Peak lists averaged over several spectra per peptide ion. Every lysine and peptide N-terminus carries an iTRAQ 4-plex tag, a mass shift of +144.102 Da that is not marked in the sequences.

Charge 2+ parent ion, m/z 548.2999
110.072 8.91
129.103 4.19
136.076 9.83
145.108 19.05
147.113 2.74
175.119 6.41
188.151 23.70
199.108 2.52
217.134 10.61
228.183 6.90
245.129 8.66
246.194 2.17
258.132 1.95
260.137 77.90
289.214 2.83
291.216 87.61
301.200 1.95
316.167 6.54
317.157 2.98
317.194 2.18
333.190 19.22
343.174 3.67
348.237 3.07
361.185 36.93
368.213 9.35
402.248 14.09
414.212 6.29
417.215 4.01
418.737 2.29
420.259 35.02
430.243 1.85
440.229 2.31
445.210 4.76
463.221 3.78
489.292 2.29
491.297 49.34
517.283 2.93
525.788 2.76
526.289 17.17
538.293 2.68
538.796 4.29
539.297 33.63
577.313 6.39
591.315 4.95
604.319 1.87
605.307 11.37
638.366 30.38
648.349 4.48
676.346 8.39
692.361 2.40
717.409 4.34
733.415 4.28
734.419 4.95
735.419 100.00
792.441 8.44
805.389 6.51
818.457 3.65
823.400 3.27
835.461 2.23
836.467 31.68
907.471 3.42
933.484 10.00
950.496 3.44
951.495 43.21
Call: DTPFAEK [99%]
Calculated mass: 1094.5852 Da
Share of listed intensity explained: 75%
Bonds covered: 6 of 6
Residues whose order the peaks leave open: none
Interpreted peaks: 735.419 (y(5)), 291.216 (y(1)), 260.137 (b(1)), 491.297 (y(3)), 361.185 (b(2)), 420.259 (y(2)), 539.297 (precursor-H2O²⁺), 836.467 (y(6)), 638.366 (y(4)), 333.190 (a(2)), 145.108 (cleaved tag), 402.248 (y(2)-H2O), 605.307 (b(4)), 217.134 (PF-CO internal), 368.213 (y(5)²⁺), 245.129 (PF internal), 676.346 (b(5)), 316.167 (PFA internal), 805.389 (b(6)), 577.313 (a(4)), 445.210 (PFAE internal), 648.349 (a(5)), 717.409 (y(5)-H2O), 417.215 (TPFA internal), 343.174 (b(2)-H2O), 818.457 (y(6)-H2O), 199.108 (TP internal), 440.229 (b(3)-H2O), 418.737 (y(6)²⁺), 430.243 (a(3))

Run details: In terms of species, the sample is from Plasmodium falciparum. Fragmentation was done with HCD.